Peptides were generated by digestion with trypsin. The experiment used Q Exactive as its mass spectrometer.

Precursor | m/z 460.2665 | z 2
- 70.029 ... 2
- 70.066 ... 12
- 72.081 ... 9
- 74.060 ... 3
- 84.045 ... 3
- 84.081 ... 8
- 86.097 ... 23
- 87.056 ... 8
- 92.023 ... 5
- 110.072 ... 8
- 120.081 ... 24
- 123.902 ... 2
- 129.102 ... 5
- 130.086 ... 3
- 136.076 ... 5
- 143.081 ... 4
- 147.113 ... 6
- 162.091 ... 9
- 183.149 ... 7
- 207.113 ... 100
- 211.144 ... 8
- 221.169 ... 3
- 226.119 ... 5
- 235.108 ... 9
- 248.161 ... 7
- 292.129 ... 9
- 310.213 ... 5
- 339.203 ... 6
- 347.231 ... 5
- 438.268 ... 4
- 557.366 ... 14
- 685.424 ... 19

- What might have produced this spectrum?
  SFGAPIVTK 99%

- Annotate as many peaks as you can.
  a2 207.113, imm. F 120.081, imm. L/I 86.097, y7 685.424, y5 557.366, imm. P 70.066, b3 292.129, b2 235.108, imm. V 72.081, imm. K-NH3 84.081, PI internal 211.144, y2 248.161, PI-CO internal 183.149, GAPI internal 339.203, y1 147.113, y1-H2O 129.102, y3 347.231, PIV internal 310.213, GAP internal 226.119, y1-NH3 130.086, imm. T 74.060

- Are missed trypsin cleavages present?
  No missed cleavages.

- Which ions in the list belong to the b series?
  b2 and b3.

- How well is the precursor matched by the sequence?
  By calculation the m/z is 460.2660, which means an error of +1.1 ppm.

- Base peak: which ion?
  m/z 207.113 corresponds to a2, i.e. the first 2 residues (SF), charge 1+, minus CO.